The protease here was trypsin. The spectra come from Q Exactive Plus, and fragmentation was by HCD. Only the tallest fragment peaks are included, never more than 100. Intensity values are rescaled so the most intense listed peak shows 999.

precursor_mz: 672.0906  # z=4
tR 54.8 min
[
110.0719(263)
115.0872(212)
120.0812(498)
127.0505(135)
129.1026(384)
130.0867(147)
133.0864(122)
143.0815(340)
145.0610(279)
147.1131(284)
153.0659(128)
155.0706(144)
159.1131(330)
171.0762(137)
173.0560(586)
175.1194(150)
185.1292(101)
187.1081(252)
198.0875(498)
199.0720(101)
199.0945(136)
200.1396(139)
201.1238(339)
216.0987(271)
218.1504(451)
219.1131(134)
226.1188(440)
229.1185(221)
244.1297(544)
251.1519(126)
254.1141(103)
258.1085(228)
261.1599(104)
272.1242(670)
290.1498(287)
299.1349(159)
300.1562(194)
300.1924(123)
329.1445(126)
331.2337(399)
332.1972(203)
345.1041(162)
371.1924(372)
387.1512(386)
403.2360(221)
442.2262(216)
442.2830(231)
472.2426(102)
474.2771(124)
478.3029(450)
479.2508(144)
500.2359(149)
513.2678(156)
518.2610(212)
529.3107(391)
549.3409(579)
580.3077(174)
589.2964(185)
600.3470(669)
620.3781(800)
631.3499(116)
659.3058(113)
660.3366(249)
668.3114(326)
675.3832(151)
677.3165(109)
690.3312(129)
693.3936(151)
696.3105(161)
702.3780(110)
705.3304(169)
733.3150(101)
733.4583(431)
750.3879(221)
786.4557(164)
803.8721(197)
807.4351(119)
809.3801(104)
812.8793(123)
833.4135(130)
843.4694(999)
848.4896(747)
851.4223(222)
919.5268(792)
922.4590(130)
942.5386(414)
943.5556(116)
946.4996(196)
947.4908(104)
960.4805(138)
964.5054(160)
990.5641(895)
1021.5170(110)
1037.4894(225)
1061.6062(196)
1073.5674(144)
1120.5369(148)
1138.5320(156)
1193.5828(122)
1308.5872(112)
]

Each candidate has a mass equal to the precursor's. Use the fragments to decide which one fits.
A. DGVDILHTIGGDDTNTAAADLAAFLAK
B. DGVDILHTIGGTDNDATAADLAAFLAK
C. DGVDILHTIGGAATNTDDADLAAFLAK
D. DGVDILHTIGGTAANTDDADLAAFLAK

Best fit: A
Number of matched b and y ions: 21 for A, 18 for B, 17 for C and 17 for D.

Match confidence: near certain, 99%
Labelled peaks: immonium H 110.0719 | AA-CO internal 115.0872 | immonium F 120.0812 | y1-H2O 129.1026 | y1-NH3 130.0867 | AA internal 143.0815 | a2 145.0610 | y1 147.1131 | b2 173.0560 | LA internal 185.1292 | TN-H2O internal 198.0875 | y2-H2O 200.1396 | y2-NH3 201.1238 | TN internal 216.0987 | y2 218.1504 | AF internal 219.1131 | DI internal 229.1185 | a3 244.1297 | LH internal 251.1519 | b3-H2O 254.1141 | AAD internal 258.1085 | FL internal 261.1599 | b3 272.1242 | AAF internal 290.1498 | ADL internal 300.1562 | AAAD internal 329.1445 | y3 331.2337 | AFL internal 332.1972 | GGDD internal 345.1041 | AADL internal 371.1924 | b4 387.1512 | LAAF internal 403.2360 | a5 472.2426 | y4 478.3029 | b5 500.2359 | y5 549.3409 | y6 620.3781 | b14²⁺ 705.3304 | y7 733.4583 | b7 750.3879 | b16-H2O²⁺ 803.8721 | b16²⁺ 812.8793 | b8-H2O 833.4135 | y8 848.4896 | b8 851.4223 | y9 919.5268 | b9-H2O 946.4996 | b9 964.5054 | y10 990.5641 | y11 1061.6062 | b12 1193.5828